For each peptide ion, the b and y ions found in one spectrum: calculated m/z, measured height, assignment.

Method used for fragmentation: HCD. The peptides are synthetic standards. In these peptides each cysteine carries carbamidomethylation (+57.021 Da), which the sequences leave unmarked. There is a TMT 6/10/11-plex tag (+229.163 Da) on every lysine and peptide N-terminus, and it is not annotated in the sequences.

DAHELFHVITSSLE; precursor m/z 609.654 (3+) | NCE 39
  m/z=148.06, I=350 (y1+)
  m/z=261.14, I=90 (y2+)
  m/z=277.15, I=40 (b3++)
  m/z=341.67, I=160 (b4++)
  m/z=345.20, I=50 (b1+)
  m/z=398.21, I=260 (b5++)
  m/z=416.23, I=50 (b2+)
  m/z=471.75, I=180 (b6++)
  m/z=540.28, I=1000 (b7++)
  m/z=553.29, I=70 (b3+)
  m/z=589.81, I=360 (b8++)
  m/z=646.35, I=100 (b9++)
  m/z=682.34, I=140 (b4+)
  m/z=696.88, I=20 (b10++)
  m/z=795.42, I=180 (b5+)
  m/z=942.49, I=370 (b6+)
  m/z=1079.55, I=20 (b7+)

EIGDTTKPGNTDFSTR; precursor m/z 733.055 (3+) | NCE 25
  m/z=510.27, I=1000 (y4+)
  m/z=602.35, I=1000 (b7++)
  m/z=644.35, I=500 (b4+)
  m/z=777.41, I=1000 (y12++)
  m/z=844.45, I=1000 (b12++)

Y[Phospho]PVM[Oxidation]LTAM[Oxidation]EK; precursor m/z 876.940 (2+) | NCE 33
  m/z=376.28, I=280 (y1+)
  m/z=473.20, I=1000 (b1+)
  m/z=505.32, I=120 (y2+)
  m/z=570.25, I=20 (b2+)
  m/z=640.84, I=50 (y9++)
  m/z=652.35, I=50 (y3+)
  m/z=669.32, I=130 (b3+)
  m/z=723.39, I=90 (y4+)
  m/z=816.36, I=50 (b4+)
  m/z=824.44, I=110 (y5+)
  m/z=929.44, I=30 (b5+)
  m/z=937.52, I=50 (y6+)
  m/z=1030.49, I=20 (b6+)
  m/z=1084.56, I=30 (y7+)
  m/z=1101.53, I=10 (b7+)
  m/z=1280.68, I=90 (y9+)
  m/z=1377.60, I=20 (b9+)

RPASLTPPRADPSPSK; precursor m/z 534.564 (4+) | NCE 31
  m/z=280.68, I=30 (y3++)
  m/z=376.28, I=10 (y1+)
  m/z=402.58, I=10 (b9+++)
  m/z=428.27, I=20 (b6++)
  m/z=464.60, I=1000 (b11+++)
  m/z=525.97, I=20 (b13+++)
  m/z=560.36, I=60 (y3+)
  m/z=640.86, I=20 (y10++)
  m/z=691.39, I=10 (y11++)
  m/z=696.40, I=10 (b11++)
  m/z=744.45, I=290 (y5+)

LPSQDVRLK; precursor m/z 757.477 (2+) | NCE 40
  m/z=343.25, I=760 (b1+)
  m/z=372.77, I=150 (y4++)
  m/z=376.28, I=700 (y1+)
  m/z=489.36, I=190 (y2+)
  m/z=513.30, I=40 (b7++)
  m/z=527.34, I=30 (b3+)
  m/z=586.35, I=160 (y8++)
  m/z=645.46, I=40 (y3+)
  m/z=655.40, I=40 (b4+)
  m/z=744.53, I=1000 (y4+)
  m/z=770.42, I=320 (b5+)
  m/z=859.56, I=20 (y5+)
  m/z=869.49, I=40 (b6+)
  m/z=1025.59, I=30 (b7+)
  m/z=1074.65, I=30 (y7+)
  m/z=1171.70, I=820 (y8+)

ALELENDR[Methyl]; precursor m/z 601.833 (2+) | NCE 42
  m/z=189.13, I=1000 (y1+)
  m/z=301.21, I=420 (b1+)
  m/z=304.16, I=50 (y2+)
  m/z=414.29, I=260 (b2+)
  m/z=418.20, I=200 (y3+)
  m/z=543.33, I=650 (b3+)
  m/z=547.25, I=60 (y4+)
  m/z=656.42, I=260 (b4+)
  m/z=660.33, I=180 (y5+)
  m/z=785.46, I=190 (b5+)
  m/z=789.37, I=110 (y6+)
  m/z=899.50, I=60 (b6+)
  m/z=902.46, I=120 (y7+)
  m/z=1014.53, I=110 (b7+)